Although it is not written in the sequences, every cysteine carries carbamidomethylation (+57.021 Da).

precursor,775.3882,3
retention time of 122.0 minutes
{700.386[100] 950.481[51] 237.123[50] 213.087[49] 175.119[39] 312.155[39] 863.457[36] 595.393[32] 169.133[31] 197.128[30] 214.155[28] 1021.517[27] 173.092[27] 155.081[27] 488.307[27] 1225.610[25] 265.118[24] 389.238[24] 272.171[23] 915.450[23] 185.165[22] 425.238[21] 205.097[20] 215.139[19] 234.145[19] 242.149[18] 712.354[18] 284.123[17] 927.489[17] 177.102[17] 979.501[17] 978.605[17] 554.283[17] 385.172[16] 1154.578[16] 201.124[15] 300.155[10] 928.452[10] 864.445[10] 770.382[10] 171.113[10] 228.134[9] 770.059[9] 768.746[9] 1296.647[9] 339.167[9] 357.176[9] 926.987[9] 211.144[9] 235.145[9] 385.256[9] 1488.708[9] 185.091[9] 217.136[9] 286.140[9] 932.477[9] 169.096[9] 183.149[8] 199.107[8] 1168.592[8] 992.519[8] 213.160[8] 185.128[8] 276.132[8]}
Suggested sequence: ATETLDVQGIAGFASYPDVLEK
P(correct): 0.90
PTMs: none
Chemical formula: C104H162N24O36
Monoisotopic mass: 2323.1584 Da
Mass error: -6.7 ppm
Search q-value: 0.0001
Organism: Ruegeria pomeroyi
Order not fixed by the main ion series: A1-T2, E3-I10, P17-D18, L20-K22
Peak identities: 155.081 (b2-18); 173.092 (b2); 242.149 (internal GIA); 276.132 (internal AGF); 284.123 (b3-18); 312.155 (internal PDV); 385.172 (b4-18); 389.238 (y3); 425.238 (internal PDVL); 488.307 (y4); 554.283 (internal PDVLE); 700.386 (y6); 712.354 (b7-18); 863.457 (y7); 932.477 (y8-18); 950.481 (y8); 1021.517 (y9); 1168.592 (y10); 1225.610 (y11); 1296.647 (y12)

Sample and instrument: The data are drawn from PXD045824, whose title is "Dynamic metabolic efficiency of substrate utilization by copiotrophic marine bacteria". Species listed for the study: Alteromonas macleodii and Ruegeria pomeroyi DSS-3. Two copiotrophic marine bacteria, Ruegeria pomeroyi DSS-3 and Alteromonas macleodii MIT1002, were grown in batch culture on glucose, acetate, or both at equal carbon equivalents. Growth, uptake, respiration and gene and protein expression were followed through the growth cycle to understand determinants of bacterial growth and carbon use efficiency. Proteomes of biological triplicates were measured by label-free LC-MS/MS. Conditions of this sample: strain: DSS-3; material: cells; medium: acetate. Proteolytic enzyme: trypsin. Run on Orbitrap Fusion.